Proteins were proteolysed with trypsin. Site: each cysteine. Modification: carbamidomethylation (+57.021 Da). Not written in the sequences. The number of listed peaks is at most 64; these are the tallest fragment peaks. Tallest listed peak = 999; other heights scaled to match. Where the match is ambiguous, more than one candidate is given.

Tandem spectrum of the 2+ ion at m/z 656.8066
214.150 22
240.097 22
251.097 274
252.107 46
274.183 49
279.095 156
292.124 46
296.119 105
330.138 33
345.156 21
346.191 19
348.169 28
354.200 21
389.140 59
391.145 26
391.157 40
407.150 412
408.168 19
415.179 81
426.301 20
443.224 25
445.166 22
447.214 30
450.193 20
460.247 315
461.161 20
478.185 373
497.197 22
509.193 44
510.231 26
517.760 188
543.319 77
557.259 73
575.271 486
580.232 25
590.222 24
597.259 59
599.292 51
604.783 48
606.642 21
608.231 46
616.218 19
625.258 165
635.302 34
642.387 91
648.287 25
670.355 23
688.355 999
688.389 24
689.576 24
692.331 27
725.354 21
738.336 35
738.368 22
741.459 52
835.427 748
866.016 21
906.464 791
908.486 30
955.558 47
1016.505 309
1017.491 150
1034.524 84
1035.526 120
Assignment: DYQAFLDGEVR - 99%
Bond coverage: 8 of 10; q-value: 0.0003; Observed mass: 1311.599 Da; Residues whose order the peaks leave open: G8-E9, V10-R11
Peak assignments: 251.097 -> a(2), 274.183 -> y(2), 279.095 -> b(2), 292.124 -> int. YQ, 389.140 -> b(3)-H2O, 407.150 -> b(3), 415.179 -> int. LDGE, 443.224 -> y(4)-NH3, 450.193 -> a(4), 460.247 -> y(4), 461.161 -> b(4)-NH3, 478.185 -> b(4), 510.231 -> int. YQAF, 517.760 -> y(9)^2, 557.259 -> y(5)-H2O, 575.271 -> y(5), 597.259 -> a(5), 599.292 -> y(10)^2, 608.231 -> b(5)-NH3, 625.258 -> b(5), 648.287 -> p-NH3^2, 670.355 -> y(6)-H2O, 688.355 -> y(6), 738.336 -> b(6), 835.427 -> y(7), 906.464 -> y(8), 1016.505 -> y(9)-H2O, 1017.491 -> y(9)-NH3, 1034.524 -> y(9)